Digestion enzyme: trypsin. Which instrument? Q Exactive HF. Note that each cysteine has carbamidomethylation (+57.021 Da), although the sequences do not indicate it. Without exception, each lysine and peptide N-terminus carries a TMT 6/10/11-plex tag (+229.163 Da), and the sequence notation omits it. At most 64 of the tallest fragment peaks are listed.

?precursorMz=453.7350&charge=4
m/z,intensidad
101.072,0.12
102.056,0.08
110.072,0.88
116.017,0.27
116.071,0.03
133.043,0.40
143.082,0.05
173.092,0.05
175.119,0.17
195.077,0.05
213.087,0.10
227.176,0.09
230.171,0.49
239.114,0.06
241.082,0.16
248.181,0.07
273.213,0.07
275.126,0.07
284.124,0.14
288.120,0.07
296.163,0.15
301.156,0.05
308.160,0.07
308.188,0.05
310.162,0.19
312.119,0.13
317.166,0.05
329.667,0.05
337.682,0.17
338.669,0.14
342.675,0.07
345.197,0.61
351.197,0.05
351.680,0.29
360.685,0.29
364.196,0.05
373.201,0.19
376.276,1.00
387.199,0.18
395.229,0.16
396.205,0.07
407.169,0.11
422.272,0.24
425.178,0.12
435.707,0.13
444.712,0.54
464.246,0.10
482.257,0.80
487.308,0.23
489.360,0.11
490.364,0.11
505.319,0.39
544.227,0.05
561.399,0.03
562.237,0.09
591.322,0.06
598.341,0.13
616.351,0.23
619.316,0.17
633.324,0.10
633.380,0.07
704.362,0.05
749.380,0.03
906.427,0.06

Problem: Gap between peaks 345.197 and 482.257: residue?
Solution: The match is histidine (H): gap 137.060, residue mass 137.059.

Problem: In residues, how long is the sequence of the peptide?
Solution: 11 residues.

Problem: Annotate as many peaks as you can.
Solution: 101.072 imm Q, 102.056 imm E, 110.072 imm H, 133.043 imm C(cam), 173.092 int TA, 230.171 cleaved tag, 239.114 int HT, 275.126 int HH, 288.120 int TAD, 301.156 b(3)-H2O++, 308.188 y(3)-H2O++, 310.162 b(3)++, 345.197 b(1)+, 351.680 b(4)-H2O++, 360.685 b(4)++, 376.276 y(1)+, 387.199 b(5)-H2O++, 396.205 b(5)++, 425.178 int HTAD, 444.712 b(6)-H2O++, 464.246 b(2)-H2O+, 482.257 b(2)+, 487.308 y(2)-H2O+, 505.319 y(2)+, 591.322 a(3)+, 616.351 y(3)-NH3+, 619.316 b(3)+, 633.380 y(3)+, 906.427 b(6)+

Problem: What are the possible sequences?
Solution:
#1 DHHTADLCQEK | 99%

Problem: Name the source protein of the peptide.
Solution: Protein-glutamine gamma-glutamyltransferase 2 (Tgm2, P21981), residues 20 to 30.

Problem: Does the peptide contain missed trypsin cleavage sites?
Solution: None.

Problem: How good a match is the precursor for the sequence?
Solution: Compared with the calculated m/z (453.7332), the error amounts to +3.9 ppm.